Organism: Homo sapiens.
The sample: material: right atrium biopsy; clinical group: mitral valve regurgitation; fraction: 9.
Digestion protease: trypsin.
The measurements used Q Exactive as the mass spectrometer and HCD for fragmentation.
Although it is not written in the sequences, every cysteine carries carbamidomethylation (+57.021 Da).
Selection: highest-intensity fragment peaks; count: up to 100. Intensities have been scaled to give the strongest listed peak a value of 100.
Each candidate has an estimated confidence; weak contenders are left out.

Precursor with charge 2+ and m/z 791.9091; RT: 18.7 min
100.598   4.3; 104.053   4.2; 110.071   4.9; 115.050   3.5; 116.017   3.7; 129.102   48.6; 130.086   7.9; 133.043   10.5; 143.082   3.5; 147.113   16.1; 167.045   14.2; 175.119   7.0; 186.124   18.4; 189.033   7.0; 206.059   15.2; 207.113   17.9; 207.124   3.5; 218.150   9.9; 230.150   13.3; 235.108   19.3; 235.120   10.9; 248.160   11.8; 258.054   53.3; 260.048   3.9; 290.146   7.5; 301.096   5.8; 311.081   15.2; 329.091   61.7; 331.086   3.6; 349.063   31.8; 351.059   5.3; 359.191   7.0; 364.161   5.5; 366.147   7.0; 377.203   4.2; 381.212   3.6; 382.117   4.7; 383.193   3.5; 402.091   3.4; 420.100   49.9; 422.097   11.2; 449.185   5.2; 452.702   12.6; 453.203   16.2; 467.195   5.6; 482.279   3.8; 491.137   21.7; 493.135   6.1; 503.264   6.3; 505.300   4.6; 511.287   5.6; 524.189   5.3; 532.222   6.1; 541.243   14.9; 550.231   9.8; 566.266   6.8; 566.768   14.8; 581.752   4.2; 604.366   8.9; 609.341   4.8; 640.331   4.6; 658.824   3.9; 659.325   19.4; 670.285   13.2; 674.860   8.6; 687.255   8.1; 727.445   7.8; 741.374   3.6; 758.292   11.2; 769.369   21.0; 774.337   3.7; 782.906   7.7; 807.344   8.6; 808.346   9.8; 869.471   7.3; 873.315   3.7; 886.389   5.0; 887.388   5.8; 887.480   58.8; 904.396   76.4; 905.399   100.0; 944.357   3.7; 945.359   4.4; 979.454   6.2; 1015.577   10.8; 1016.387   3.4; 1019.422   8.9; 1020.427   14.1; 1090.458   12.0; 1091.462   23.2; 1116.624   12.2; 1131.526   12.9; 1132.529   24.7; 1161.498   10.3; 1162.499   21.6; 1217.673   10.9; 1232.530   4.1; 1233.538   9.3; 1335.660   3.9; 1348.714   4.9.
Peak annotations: 147.113: y1, 248.160: y2, 377.203: y3, 505.300: y4, 604.366: y5, 887.480: y8, 1015.577: y9, 1116.624: y10, 1217.673: y11, 609.341: y11(2+), 1348.714: y12, 674.860: y12(2+), 235.108: b2, 366.147: b3, 467.195: b4, 979.454: b9, 1335.660: b12, 129.102: y1-H2O, 130.086: y1-NH3, 230.150: y2-H2O, 359.191: y3-H2O, 869.471: y8-H2O, 449.185: b4-H2O, 550.231: b5-H2O, 659.325: b12-H2O(2+), 207.113: a2, 782.906: p-H2O(2+), 383.193: internal-PADV, 511.287: internal-PADVK, 640.331: internal-PADVKE, 104.053: imm. M
Best hit: SFMTTKPADVKETK - high, 99%
Mods: none
Calculated mass: 1581.8072 Da
Error: -2.3 ppm
Matched intensity: 28%
Bond coverage: 10 of 13
Protein: Cardiomyopathy-associated protein 5 (CMYA5, Q8N3K9)
Location: 1868-1881
Protein's organism: Homo sapiens
Order not fixed by the main ion series: S1-F2, P7-D9